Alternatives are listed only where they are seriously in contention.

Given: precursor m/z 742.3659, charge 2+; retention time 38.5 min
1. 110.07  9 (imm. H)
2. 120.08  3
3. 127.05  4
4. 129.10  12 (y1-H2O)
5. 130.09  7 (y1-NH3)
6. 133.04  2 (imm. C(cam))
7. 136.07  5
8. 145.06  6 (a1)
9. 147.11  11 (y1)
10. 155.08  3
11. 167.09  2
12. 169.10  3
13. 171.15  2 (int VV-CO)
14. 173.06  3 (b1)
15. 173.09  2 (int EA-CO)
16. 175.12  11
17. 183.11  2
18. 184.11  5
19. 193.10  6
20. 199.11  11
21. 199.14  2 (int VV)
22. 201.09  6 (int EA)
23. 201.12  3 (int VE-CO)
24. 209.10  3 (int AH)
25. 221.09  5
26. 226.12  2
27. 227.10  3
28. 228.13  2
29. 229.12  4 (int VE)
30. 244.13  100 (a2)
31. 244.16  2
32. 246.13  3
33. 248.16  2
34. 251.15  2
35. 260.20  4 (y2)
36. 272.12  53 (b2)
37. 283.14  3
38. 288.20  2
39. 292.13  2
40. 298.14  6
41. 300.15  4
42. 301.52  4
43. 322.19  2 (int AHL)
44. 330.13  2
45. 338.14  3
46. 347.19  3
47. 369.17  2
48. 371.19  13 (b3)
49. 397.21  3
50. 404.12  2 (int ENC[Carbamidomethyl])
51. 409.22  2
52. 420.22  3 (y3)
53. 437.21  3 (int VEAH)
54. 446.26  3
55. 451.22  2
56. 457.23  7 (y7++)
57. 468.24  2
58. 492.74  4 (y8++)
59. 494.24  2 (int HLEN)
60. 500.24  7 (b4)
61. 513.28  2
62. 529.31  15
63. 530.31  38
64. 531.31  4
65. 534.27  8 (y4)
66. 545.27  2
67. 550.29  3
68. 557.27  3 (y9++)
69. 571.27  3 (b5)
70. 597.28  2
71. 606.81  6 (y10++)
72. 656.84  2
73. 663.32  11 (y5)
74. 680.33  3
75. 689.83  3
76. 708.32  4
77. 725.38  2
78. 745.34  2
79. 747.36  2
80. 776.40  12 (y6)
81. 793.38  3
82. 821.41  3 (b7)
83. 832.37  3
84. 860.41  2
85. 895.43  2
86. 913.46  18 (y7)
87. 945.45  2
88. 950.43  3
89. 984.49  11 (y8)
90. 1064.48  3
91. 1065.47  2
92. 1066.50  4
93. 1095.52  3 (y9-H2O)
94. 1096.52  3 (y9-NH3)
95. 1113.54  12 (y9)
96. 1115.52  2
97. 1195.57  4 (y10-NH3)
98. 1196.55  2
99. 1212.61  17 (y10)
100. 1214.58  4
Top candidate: [Carbamidomethyl]-DVVEAHLENC[Carbamidomethyl]LK (prob. 0.80); alternatively D[Carbamidomethyl]VVEAHLENC[Carbamidomethyl]LK (prob. 0.10)
Same sequence; the site is what is uncertain.
Measured neutral mass: 1482.717 Da

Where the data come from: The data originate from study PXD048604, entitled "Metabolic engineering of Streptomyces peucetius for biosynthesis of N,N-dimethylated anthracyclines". Origin (species): Streptomyces peucetius subsp. caesius. Enzymatic digestion was performed using trypsin. Fragmentation was carried out by HCD, with Q Exactive HF as the instrument.